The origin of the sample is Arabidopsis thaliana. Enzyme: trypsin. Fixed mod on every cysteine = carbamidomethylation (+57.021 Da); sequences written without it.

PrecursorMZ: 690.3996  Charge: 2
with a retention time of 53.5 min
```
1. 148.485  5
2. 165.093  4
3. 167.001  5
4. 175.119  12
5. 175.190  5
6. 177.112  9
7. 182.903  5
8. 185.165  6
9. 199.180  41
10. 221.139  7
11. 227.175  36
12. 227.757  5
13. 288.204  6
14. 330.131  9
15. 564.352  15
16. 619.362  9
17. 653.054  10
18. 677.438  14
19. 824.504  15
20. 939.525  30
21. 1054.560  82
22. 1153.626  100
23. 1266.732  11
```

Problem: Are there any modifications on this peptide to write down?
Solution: No, none to report.

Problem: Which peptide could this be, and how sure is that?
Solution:
* LLVDDFLYLIR (confidence 99%)

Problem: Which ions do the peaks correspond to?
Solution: 1153.626 y9, 1054.560 y8, 199.180 a2, 227.175 b2, 939.525 y7, 824.504 y6, 564.352 y4, 677.438 y5, 175.119 y1, 330.131 internal VDD, 288.204 y2

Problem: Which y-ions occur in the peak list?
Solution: y1, y2, y4, y5, y6, y7, y8 and y9.

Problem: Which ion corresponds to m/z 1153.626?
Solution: What appears at m/z 1153.626 is y9, namely the last 9 residues (VDDFLYLIR), charge 1+.

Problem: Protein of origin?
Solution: Transcription initiation factor TFIID subunit 13 (TAF13, Q6NQH4), residues 81 to 91 (not unique: other genes encoding it, 1).

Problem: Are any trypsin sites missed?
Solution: Count: 0.